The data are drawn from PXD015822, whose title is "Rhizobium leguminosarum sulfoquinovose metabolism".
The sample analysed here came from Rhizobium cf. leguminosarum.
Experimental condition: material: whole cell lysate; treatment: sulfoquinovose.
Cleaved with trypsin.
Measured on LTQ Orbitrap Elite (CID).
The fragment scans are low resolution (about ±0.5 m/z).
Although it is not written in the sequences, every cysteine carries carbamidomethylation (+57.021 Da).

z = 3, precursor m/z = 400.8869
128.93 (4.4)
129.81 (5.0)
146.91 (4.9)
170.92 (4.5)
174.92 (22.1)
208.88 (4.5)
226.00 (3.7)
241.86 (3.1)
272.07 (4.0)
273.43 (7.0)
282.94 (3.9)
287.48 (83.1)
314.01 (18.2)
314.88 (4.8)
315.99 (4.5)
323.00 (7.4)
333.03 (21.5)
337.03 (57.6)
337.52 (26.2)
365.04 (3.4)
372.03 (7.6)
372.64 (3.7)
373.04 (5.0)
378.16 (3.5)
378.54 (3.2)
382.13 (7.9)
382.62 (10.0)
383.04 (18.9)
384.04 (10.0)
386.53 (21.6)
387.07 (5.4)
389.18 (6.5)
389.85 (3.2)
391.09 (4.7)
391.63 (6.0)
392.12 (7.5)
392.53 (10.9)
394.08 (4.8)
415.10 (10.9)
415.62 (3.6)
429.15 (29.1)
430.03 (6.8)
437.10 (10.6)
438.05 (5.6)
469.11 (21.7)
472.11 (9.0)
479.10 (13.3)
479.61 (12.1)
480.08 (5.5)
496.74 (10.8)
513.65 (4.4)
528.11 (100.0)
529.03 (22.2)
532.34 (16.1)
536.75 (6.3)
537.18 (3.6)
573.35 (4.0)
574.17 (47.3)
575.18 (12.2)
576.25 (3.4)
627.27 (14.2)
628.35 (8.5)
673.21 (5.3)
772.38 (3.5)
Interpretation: HAVEHVVGPQK - 99%
Mods: none | Formula: C53H85N17O15 | Monoisotopic mass: 1199.6411 Da | Mass error: -1.9 ppm | Explained intensity: 57% | Backbone bonds with an ion: 7 of 10 | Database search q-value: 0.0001 | Residues whose order the peaks leave open: V3-E4, P9-K11
Matched peaks: [(287.48, "b5 2+"), (314.01, "y6 2+"), (337.03, "b6 2+"), (372.03, "y3"), (383.04, "y7 2+"), (386.53, "b7 2+"), (415.10, "b8 2+"), (429.15, "y4"), (430.03, "y4 isotope"), (437.10, "b4"), (496.74, "y9 2+"), (528.11, "y5 or b10 2+"), (532.34, "y10 2+"), (574.17, "b5"), (575.18, "b5 isotope"), (627.27, "y6"), (673.21, "b6"), (772.38, "b7")]